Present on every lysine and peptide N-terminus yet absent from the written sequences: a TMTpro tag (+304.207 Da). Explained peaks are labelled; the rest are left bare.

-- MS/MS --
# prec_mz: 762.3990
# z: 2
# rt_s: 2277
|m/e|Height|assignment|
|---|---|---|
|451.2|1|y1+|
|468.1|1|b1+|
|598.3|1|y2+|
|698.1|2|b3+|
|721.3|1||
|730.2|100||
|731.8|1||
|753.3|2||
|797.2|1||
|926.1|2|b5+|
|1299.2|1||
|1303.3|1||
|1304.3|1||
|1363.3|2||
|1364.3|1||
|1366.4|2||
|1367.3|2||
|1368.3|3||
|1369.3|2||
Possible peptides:
  M[Dioxidation]TEVEM[Oxidation]K (40%)

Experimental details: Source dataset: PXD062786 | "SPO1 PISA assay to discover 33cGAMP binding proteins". Sample source (organism): Bacillus phage SPO1. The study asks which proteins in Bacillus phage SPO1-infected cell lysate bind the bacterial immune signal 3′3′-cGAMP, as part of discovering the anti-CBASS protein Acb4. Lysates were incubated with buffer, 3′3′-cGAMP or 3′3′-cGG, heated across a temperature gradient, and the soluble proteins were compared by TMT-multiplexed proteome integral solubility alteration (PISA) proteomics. Sample conditions: material: phage-infected cell lysate; extract: soluble protein after heat treatment (PISA); multiplexed conditions: buffer control, 3′3′-cGAMP 200 µM, 3′3′-cGG 200 µM; heat gradient 48–58 °C. The peptides come from proteins digested with trypsin. Which instrument and fragmentation? Orbitrap Eclipse and CID. Fragment m/z values are accurate only to about 0.5.